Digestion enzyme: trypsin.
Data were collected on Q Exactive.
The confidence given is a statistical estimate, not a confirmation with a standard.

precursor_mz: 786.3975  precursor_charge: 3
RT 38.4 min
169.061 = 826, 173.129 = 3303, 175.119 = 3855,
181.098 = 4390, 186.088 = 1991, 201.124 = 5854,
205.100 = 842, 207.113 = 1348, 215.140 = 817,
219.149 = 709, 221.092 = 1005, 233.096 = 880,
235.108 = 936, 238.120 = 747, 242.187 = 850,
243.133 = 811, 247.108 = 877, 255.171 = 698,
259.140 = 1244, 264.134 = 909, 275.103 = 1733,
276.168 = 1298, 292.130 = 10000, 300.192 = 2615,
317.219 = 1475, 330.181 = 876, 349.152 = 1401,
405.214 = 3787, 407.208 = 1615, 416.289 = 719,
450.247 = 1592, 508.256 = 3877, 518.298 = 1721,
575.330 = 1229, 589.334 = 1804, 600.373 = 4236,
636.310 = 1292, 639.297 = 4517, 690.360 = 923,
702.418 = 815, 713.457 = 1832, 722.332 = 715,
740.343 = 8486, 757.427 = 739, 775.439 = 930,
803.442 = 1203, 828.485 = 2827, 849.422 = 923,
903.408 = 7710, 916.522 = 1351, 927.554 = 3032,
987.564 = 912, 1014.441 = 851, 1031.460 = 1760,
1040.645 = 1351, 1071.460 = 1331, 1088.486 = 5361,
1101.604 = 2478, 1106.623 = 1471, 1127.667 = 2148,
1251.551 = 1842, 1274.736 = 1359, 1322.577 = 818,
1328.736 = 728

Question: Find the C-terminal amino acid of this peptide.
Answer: R = arginine.

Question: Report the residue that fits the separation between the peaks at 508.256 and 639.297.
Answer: The gap is 131.041, which matches methionine (M), residue mass 131.040.

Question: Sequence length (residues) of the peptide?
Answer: 19 amino acid residues.

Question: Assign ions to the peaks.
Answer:
292.130  b2
740.343  y6
903.408  y7
1088.486  y9
639.297  y5
508.256  y4
175.119  y1
405.214  b3
186.088  internal GQ
1251.551  y10
1031.460  y8
275.103  b2-17
518.298  b4
407.208  y3
1106.623  b9
349.152  internal YGQ
207.113  internal AY-28
1071.460  y9-17
276.168  y2
259.140  y2-17
221.092  internal YG
235.108  internal AY
775.439  b6
264.134  a2
233.096  internal TM
1014.441  y8-17
242.187  internal IK
205.100  internal TM-28
1322.577  y11
215.140  internal EL-28
243.133  internal EL
757.427  b6-18
722.332  y6-18

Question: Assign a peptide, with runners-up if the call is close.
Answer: YQIIKELFAYGQYTMTMTR
P(correct): 99%

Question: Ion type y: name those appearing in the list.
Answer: y1, y2, y3, y4, y5, y6, y7, y8, y9, y10 and y11.

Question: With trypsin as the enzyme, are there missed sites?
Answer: Missed cleavage count: 1; located after K5.

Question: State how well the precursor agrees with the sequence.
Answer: With a calculated m/z of 786.3938, the error comes to +4.7 ppm.